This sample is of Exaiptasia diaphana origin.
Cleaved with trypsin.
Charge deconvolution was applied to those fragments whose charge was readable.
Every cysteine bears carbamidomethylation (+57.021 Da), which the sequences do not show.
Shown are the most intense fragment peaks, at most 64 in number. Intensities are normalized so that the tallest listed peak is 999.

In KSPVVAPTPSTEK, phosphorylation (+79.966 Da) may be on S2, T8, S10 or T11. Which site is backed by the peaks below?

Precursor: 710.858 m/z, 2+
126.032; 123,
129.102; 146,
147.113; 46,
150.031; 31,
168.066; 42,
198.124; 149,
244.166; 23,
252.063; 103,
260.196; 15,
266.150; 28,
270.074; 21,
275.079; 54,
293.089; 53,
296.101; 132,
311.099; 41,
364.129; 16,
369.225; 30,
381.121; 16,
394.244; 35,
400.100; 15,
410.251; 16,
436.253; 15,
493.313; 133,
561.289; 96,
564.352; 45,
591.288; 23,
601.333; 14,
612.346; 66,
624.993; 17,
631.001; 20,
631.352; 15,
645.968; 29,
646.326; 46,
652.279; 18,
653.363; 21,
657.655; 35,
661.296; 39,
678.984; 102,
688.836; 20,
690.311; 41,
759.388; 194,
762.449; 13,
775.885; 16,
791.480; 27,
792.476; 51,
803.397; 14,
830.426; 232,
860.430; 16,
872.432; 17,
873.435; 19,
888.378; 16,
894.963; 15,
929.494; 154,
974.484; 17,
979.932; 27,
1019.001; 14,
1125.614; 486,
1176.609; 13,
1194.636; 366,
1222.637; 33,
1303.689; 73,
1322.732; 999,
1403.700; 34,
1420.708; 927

It is on S2, making the peptide KS[Phospho]PVVAPTPSTEK. b7 at 759.388, y8 at 830.426 and y11 at 1125.614 can be explained by S2 but not by T8. S2 accounts for b7 at 759.388, y8 at 830.426 and y11 at 1125.614, which S10 cannot do. The signal assigned to b7 at 759.388, y8 at 830.426 and y11 at 1125.614 is compatible with S2 and not with T11.

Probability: 99%
Annotation: 147.11 y1, 561.29 y5, 830.43 y8, 929.49 y9, 1125.61 y11, 296.10 b2, 591.29 b5, 759.39 b7, 860.43 b8, 129.10 y1-H2O, 1194.64 y12-H3PO4, 198.12 b2-H3PO4, 394.24 b4-H3PO4, 493.31 b5-H3PO4, 564.35 b6-H3PO4, 762.45 b8-H3PO4, 1420.71 precursor, 364.13 internal-S[Phospho]PV